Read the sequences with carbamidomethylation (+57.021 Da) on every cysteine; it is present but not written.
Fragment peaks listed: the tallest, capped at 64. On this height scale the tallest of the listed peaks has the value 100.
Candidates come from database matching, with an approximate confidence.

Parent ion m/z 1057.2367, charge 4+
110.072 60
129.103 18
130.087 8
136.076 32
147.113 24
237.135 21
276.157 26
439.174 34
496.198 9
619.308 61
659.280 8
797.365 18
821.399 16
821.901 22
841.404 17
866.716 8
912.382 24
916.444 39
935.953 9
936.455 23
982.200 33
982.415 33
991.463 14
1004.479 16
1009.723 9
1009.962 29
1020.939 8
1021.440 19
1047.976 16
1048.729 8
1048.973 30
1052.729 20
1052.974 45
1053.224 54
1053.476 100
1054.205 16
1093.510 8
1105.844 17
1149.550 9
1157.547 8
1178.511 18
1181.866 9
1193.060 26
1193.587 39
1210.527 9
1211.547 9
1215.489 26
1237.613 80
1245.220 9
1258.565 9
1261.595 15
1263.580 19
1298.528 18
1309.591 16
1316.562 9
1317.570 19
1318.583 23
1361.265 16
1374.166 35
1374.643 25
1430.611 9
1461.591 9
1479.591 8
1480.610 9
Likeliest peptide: [+42.0106]-MQHGTSLDSTDTYPQHAQSLDGTTSSSIPLYRSSEEEK
Certainty: 90%
PTMs: acetylation on the N-terminus | Molecular formula: C176H273N49O70S | Matched intensity: 63% | Bonds covered: 15 of 37 | From protein: Sorbin and SH3 domain-containing protein 2 (SORBS2, O94875) | Position in protein: 25-62 | Protein's organism: Homo sapiens | Order taken from the database: M1-H3, T5-L7, S9-D11, P14-Q15, S19-D21, G22-I28, P29-E36
Matched peaks:
immonium H	110.072
y1-18	129.103
y1-17	130.087
immonium Y	136.076
y1	147.113
y2	276.157
b3	439.174
b4	496.198
y10^2	619.308
b7	797.365
y23^3	841.404
b8	912.382
y25^3	916.444
y17^2	935.953
y27^3	1004.479
b18^2	1020.939
prec-18^4	1052.729
prec-17^4	1052.974
prec-17^4 M+1	1053.224
prec-17^4 M+2	1053.476
y20^2	1093.510
y21^2	1157.547
b21^2	1178.511
y22^2	1193.060
b11	1215.489
y10	1237.613
y23^2	1261.595
b12-18	1298.528
b12	1316.562
b36^3	1317.570
y25^2	1374.166
b13-18	1461.591
b13	1479.591

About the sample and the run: The sample under study is from Homo sapiens. Peptides were fragmented with HCD.